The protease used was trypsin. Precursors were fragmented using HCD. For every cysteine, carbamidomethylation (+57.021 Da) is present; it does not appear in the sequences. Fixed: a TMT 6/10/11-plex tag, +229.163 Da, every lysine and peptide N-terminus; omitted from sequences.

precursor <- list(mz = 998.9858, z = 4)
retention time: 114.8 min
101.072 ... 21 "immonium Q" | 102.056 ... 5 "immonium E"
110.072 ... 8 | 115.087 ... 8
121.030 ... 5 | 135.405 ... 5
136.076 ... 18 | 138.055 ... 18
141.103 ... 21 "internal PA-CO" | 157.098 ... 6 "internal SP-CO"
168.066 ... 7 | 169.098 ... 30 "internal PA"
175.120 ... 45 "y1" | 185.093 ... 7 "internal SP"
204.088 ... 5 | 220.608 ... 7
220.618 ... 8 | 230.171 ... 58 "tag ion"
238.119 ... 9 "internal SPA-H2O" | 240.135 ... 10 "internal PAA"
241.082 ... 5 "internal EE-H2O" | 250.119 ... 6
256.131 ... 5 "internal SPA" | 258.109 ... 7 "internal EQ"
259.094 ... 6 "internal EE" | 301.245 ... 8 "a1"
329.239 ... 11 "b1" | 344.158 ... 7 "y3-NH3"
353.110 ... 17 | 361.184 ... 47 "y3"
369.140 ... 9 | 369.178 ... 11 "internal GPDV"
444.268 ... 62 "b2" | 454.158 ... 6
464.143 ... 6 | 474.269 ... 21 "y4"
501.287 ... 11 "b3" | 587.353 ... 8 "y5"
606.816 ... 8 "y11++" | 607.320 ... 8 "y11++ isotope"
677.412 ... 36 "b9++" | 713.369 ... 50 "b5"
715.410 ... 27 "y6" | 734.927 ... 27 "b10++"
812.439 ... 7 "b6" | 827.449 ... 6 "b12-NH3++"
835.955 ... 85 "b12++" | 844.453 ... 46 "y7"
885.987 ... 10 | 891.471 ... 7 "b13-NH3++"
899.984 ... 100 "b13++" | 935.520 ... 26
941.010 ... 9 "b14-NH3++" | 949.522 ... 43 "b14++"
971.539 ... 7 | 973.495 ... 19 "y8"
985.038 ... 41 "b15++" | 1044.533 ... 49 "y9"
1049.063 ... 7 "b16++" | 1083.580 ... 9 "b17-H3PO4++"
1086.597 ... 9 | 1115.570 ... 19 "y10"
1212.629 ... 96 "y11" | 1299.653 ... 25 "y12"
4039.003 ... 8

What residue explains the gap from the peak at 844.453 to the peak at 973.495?
The observed gap, 129.042, agrees with the residue mass of glutamate (E), 129.043.

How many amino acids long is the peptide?
It contains 33 residues.

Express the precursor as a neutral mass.
It is 3991.914 Da, since (m/z − 1.00728) × 4 gives that value.

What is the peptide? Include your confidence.
1) VDGPDVALKDSDQVAQS(ph)DGEESPAAEEQLLGER (good, 90%)
2) VDGPDVALKDSDQVAQSDGEES(ph)PAAEEQLLGER (speculative, 10%)

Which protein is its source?
Protein transport protein Sec31A (Sec31a, Q3UPL0), residues 510 to 542.

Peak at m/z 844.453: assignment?
The ion y7 accounts for m/z 844.453: the last 7 residues (EQLLGER), charge 1+.

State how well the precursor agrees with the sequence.
Expected m/z 998.9808; deviation +5.0 ppm.